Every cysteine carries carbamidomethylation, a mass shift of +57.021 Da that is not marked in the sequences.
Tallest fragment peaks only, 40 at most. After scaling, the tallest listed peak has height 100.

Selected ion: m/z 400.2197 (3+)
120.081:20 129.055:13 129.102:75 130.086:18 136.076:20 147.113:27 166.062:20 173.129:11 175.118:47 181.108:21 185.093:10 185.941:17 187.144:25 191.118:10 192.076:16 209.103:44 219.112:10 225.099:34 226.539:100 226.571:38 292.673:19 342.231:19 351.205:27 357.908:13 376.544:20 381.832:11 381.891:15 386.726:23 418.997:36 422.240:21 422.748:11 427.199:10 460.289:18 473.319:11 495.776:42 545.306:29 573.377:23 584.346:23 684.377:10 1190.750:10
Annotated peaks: 175.12 (y1 +R), 351.21 (y6++), 386.73 (y7++ +A), 422.24 (y8++ +A), 495.78 (y9++ +F), 209.10 (b2 +AH), 684.38 (y6-NH3), 181.11 (a2), 120.08 (immonium F)
Best hit: AHFAAPSSVRR
Posterior probability: 99%
Mass error: +0.5 ppm
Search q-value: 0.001
Precursor neutral mass: 1197.637 Da

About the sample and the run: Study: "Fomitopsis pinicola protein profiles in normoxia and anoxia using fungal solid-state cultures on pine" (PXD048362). This one is from Fomitopsis pinicola. Proteolysis: trypsin. Spectra from Orbitrap Exploris 480.